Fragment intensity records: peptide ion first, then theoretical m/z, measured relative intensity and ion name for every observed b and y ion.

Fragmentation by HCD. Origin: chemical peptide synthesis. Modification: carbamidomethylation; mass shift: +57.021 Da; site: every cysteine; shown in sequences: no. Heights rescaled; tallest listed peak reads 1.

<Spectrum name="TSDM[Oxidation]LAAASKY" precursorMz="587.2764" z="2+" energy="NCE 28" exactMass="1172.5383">
<Mz>182.08 189.09 304.11 310.18 397.21 435.72 451.15 468.25 493.24 496.74 536.75 539.28 564.23 610.32 635.27 706.31 723.40 777.34 864.38 870.44 985.47 992.47 1072.50</Mz>
<h>0.240 0.401 0.269 0.383 0.510 0.089 0.357 0.452 0.153 0.070 0.128 0.830 0.173 1.000 0.220 0.138 0.567 0.154 0.113 0.309 0.760 0.031 0.227</h>
<annotation>"y(1)+" "b(2)+" "b(3)+" "y(2)+" "y(3)+" "y(8)++" "b(4)+" "y(4)+" "y(9)++" "b(10)++" "y(10)++" "y(5)+" "b(5)+" "y(6)+" "b(6)+" "b(7)+" "y(7)+" "b(8)+" "b(9)+" "y(8)+" "y(9)+" "b(10)+" "y(10)+"</annotation>
</Spectrum>

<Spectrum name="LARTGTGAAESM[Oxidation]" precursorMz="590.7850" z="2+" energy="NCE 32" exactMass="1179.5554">
<Mz>166.05 253.09 341.23 382.13 400.22 453.16 464.75 600.35 657.37 728.40 799.44 928.48 1015.52</Mz>
<h>0.798 0.953 0.043 0.030 0.036 0.039 0.038 0.063 0.062 0.365 0.521 1.000 0.307</h>
<annotation>"y(1)+" "y(2)+" "b(3)+" "y(3)+" "b(9)++" "y(4)+" "b(10)++" "b(6)+" "b(7)+" "b(8)+" "b(9)+" "b(10)+" "b(11)+"</annotation>
</Spectrum>

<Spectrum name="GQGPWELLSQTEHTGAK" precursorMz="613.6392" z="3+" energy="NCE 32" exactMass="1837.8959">
<Mz>147.11 186.09 218.15 243.11 257.14 275.17 321.66 372.19 376.22 436.22 479.73 513.28 536.28 592.82 642.32 655.28 657.34 732.35 743.37 750.38 768.37 798.90 827.42 871.43 958.46 1071.54 1184.63 1313.67 1499.75</Mz>
<h>0.136 0.766 0.054 0.190 0.036 0.151 0.012 0.059 0.261 0.048 0.372 0.307 0.309 0.275 0.240 0.018 0.282 0.030 0.583 0.340 0.026 0.297 0.837 0.224 1.000 0.529 0.272 0.168 0.063</h>
<annotation>"y(1)+" "b(2)+" "y(2)+" "b(3)+" "y(5)++" "y(3)+" "y(6)++" "y(7)++" "y(4)+" "y(8)++" "y(9)++" "y(5)+" "y(10)++" "y(11)++" "y(6)+" "b(6)+" "y(12)++" "b(13)++" "y(7)+" "y(13)++" "b(7)+" "y(14)++" "y(15)++" "y(8)+" "y(9)+" "y(10)+" "y(11)+" "y(12)+" "y(13)+"</annotation>
</Spectrum>

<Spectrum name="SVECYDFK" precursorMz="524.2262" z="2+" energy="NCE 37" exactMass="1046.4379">
<Mz>147.11 187.11 294.18 409.21 572.27 732.30 861.34</Mz>
<h>0.308 0.476 1.000 0.331 0.299 0.313 0.490</h>
<annotation>"y(1)+" "b(2)+" "y(2)+" "y(3)+" "y(4)+" "y(5)+" "y(6)+"</annotation>
</Spectrum>

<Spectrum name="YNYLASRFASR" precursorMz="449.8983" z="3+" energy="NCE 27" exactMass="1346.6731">
<Mz>175.12 278.11 318.68 333.19 362.20 397.72 441.18 454.26 480.26 535.79 543.77 592.81</Mz>
<h>0.038 0.182 0.004 0.007 0.058 0.469 0.025 0.335 0.028 1.000 0.009 0.688</h>
<annotation>"y(1)+" "b(2)+" "y(5)++" "y(3)+" "y(6)++" "y(7)++" "b(3)+" "y(8)++" "y(4)+" "y(9)++" "b(9)++" "y(10)++"</annotation>
</Spectrum>

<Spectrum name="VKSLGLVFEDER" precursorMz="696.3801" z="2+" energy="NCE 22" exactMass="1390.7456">
<Mz>175.12 228.17 304.16 315.20 419.19 428.29 485.31 548.23 598.39 646.85 695.30 697.46 794.37 844.53 907.45 964.47 1077.56 1088.60 1164.59 1217.64</Mz>
<h>0.092 0.525 0.764 0.101 0.061 0.104 0.050 0.094 0.167 0.313 0.387 0.237 0.341 0.047 0.131 0.557 0.220 0.482 1.000 0.061</h>
<annotation>"y(1)+" "b(2)+" "y(2)+" "b(3)+" "y(3)+" "b(4)+" "b(5)+" "y(4)+" "b(6)+" "y(11)++" "y(5)+" "b(7)+" "y(6)+" "b(8)+" "y(7)+" "y(8)+" "y(9)+" "b(10)+" "y(10)+" "b(11)+"</annotation>
</Spectrum>

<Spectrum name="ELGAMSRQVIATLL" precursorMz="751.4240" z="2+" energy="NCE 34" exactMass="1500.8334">
<Mz>132.10 243.13 245.19 437.22 486.75 745.37 873.42 972.49 1085.58 1131.66 1156.61 1257.66 1259.71</Mz>
<h>1.000 0.200 0.535 0.135 0.249 0.145 0.220 0.541 0.261 0.152 0.275 0.238 0.270</h>
<annotation>"y(1)+" "b(2)+" "y(2)+" "b(8)++" "b(9)++" "b(7)+" "b(8)+" "b(9)+" "b(10)+" "y(10)+" "b(11)+" "b(12)+" "y(12)+"</annotation>
</Spectrum>

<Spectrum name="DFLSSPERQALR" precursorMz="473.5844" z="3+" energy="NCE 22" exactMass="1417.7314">
<Mz>175.12 263.10 322.20 376.19 386.72 435.25 463.22 478.77 522.28 578.83 652.36</Mz>
<h>0.005 0.200 0.006 0.037 0.001 0.052 0.009 0.103 0.756 1.000 0.007</h>
<annotation>"y(1)+" "b(2)+" "y(5)++" "b(3)+" "y(6)++" "y(7)++" "b(4)+" "y(8)++" "y(9)++" "y(10)++" "y(11)++"</annotation>
</Spectrum>

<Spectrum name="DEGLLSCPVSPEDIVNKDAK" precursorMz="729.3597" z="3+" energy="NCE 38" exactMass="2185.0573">
<Mz>147.11 218.15 245.08 302.10 333.18 415.18 461.27 528.27 564.80 575.31 608.31 674.38 706.38 787.47 902.49 1031.54 1128.59 1215.62 1314.69 1411.74</Mz>
<h>0.065 0.150 0.636 1.000 0.084 0.135 0.061 0.047 0.077 0.173 0.106 0.150 0.091 0.082 0.097 0.045 0.308 0.205 0.015 0.105</h>
<annotation>"y(1)+" "y(2)+" "b(2)+" "b(3)+" "y(3)+" "b(4)+" "y(4)+" "b(5)+" "y(10)++" "y(5)+" "y(11)++" "y(6)+" "y(13)++" "y(7)+" "y(8)+" "y(9)+" "y(10)+" "y(11)+" "y(12)+" "y(13)+"</annotation>
</Spectrum>

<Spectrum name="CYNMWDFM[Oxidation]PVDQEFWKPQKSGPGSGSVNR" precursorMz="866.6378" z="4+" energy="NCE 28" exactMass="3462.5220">
<Mz>159.09 175.12 324.10 438.14 523.27 532.28 569.18 635.83 663.67 699.88 767.39 773.39 792.92 816.40 830.41 866.45 870.29 903.76 917.44 930.97 965.79 995.00 1045.54 1052.51 1102.05 1150.57 1224.09 1270.65</Mz>
<h>0.136 0.055 0.116 0.267 0.026 0.019 0.064 0.168 0.020 0.080 0.178 0.050 0.053 0.056 0.083 1.000 0.023 0.031 0.105 0.051 0.022 0.065 0.034 0.158 0.028 0.389 0.025 0.153</h>
<annotation>"imm(W)" "y(1)+" "b(2)+" "b(3)+" "y(11)++" "y(5)+" "b(4)+" "y(13)++" "y(18)+++" "y(14)++" "y(21)+++" "y(8)+" "y(15)++" "y(22)+++" "y(9)+" "y(16)++" "b(6)+" "y(24)+++" "y(10)+" "y(17)++" "y(25)+++" "y(18)++" "y(11)+" "y(19)++" "y(20)++" "y(21)++" "y(22)++" "y(13)+"</annotation>
</Spectrum>

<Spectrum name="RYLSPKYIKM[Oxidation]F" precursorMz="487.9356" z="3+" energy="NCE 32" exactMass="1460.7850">
<Mz>166.09 260.65 313.12 320.17 373.22 433.26 441.22 454.75 471.76 511.30 520.29 554.30 575.34 648.86 717.36 745.44 845.46 908.50 1021.58</Mz>
<h>0.277 0.020 0.162 0.113 0.034 0.332 0.175 0.254 0.032 0.137 1.000 0.081 0.237 0.028 0.102 0.203 0.035 0.082 0.075</h>
<annotation>"y(1)+" "b(4)++" "y(2)+" "b(2)+" "b(6)++" "b(3)+" "y(3)+" "b(7)++" "y(7)++" "b(8)++" "b(4)+" "y(4)+" "b(9)++" "b(10)++" "y(5)+" "b(6)+" "y(6)+" "b(7)+" "b(8)+"</annotation>
</Spectrum>

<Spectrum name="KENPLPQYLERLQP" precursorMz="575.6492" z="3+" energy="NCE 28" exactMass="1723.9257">
<Mz>116.07 244.13 258.14 291.67 340.19 372.19 378.22 404.22 469.24 485.75 513.31 542.30 572.31 582.32 642.36 677.38 679.38 684.87 741.41 755.44 805.44 807.44 918.50 970.50 1046.56 1143.62</Mz>
<h>0.948 0.028 0.022 0.060 0.051 0.245 0.032 0.080 0.342 0.100 0.079 0.031 0.334 1.000 0.467 0.030 0.078 0.139 0.247 0.479 0.900 0.444 0.444 0.141 0.070 0.131</h>
<annotation>"y(1)+" "y(2)+" "b(2)+" "b(5)++" "b(6)++" "b(3)+" "y(6)++" "b(7)++" "b(4)+" "b(8)++" "y(4)+" "b(9)++" "y(9)++" "b(5)+" "y(5)+" "y(11)++" "b(6)+" "b(11)++" "b(12)++" "y(6)+" "b(13)++" "b(7)+" "y(7)+" "b(8)+" "y(8)+" "y(9)+"</annotation>
</Spectrum>